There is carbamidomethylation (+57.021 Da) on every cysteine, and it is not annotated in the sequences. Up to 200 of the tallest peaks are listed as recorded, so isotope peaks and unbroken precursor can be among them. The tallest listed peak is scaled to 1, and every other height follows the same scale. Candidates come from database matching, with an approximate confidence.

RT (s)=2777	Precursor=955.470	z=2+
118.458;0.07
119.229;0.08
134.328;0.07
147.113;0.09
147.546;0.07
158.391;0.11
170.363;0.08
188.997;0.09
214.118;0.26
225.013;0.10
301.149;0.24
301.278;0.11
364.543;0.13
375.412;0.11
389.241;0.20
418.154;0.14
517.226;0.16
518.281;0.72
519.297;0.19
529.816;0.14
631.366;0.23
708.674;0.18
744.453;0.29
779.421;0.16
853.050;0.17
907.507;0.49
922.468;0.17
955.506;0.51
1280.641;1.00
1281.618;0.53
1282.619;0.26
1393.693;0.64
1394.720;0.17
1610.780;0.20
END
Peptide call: VNSSELDEEYLIELEK
Assignment confidence: 0.99
PTMs: none
Monoisotopic mass: 1908.9204 Da
Matched intensity: 55%
Bonds covered: 10 of 15
From protein: Tetratricopeptide repeat protein 1 (TTC1, Q99614)
Protein positions: 87-102
Protein's organism: Homo sapiens
Neutral mass: 1908.925 Da
Residues the ladder does not order: V1-N2, S4-E5, D7-E9, L14-E15
What each peak is: 147.113 is y1, 389.241 is y3, 518.281 is y4, 631.366 is y5, 744.453 is y6, 907.507 is y7, 1280.641 is y10, 1393.693 is y11, 214.118 is b2, 301.149 is b3, 517.226 is b5, 418.154 is internal NSSE

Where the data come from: The specimen is from Homo sapiens. Fragmented by HCD.